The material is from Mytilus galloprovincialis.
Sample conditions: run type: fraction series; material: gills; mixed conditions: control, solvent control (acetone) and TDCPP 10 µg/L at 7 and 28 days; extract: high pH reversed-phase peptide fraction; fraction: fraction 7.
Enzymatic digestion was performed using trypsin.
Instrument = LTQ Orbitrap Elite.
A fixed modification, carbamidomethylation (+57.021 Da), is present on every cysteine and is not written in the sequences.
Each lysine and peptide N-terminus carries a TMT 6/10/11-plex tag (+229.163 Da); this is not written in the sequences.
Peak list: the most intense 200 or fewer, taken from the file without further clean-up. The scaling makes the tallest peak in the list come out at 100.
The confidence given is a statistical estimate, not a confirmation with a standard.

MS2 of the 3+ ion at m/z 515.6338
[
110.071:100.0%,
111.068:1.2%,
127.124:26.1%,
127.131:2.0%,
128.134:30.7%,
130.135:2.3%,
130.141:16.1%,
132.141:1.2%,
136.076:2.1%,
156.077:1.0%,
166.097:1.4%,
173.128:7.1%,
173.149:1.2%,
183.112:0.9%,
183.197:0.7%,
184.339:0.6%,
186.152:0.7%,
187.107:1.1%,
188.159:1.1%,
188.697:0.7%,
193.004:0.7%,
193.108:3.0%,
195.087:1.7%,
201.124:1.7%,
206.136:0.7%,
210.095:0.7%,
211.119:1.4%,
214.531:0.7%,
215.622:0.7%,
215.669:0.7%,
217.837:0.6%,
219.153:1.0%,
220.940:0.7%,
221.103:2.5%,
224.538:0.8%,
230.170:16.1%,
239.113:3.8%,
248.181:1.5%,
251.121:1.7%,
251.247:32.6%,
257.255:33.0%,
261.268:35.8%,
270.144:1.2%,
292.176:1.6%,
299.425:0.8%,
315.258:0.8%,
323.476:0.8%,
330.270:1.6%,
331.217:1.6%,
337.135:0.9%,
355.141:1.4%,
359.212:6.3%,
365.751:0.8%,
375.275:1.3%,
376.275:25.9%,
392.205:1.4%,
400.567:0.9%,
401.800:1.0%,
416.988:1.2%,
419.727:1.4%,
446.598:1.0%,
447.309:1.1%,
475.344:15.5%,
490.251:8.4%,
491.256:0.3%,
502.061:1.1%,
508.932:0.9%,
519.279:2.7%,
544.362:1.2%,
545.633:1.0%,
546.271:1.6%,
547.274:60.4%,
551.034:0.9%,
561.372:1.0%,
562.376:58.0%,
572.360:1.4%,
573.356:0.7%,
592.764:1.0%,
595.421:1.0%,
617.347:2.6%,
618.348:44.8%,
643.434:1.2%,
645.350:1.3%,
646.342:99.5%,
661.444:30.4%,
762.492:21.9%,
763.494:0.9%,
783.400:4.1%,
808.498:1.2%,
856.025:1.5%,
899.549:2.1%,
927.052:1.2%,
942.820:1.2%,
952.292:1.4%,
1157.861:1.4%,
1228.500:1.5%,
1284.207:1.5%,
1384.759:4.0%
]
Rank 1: EMGVHTVSVK (prob. 99%)
Molecular formula: C62[13C]8H119N15[15N]2O19S; Calculated monoisotopic mass: 1543.8798 Da; Precursor error: -0.1 ppm; Explained intensity: 77%; Cleavages seen: 9 of 9; Taxon: Mytilus galloprovincialis; Observed mass: 1543.880 Da
Marked peaks: y1 = 376.275; y2 = 475.344; y3 = 562.376; y4 = 661.444; y5 = 762.492; y6 = 899.549; b1 = 359.212; b2 = 490.251; b3 = 547.274; b4 = 646.342; b5 = 783.400; b5++ = 392.205; y3-H2O = 544.362; y4-H2O = 643.434; a1 = 331.217; a3 = 519.279; a4 = 618.348; int(TV-CO) = 173.128; int(TV-H2O) = 183.112; int(VS) = 187.107; int(TV) = 201.124; int(HT-CO) = 211.119; int(HT-H2O) = 221.103; int(HT) = 239.113; Imm-H = 110.071; cleaved tag = 230.170; tag reporter = 127.124; tag reporter = 127.131; tag reporter = 128.134; tag reporter = 130.135; tag reporter = 130.141; b2 isotope = 491.256; y5 isotope = 763.494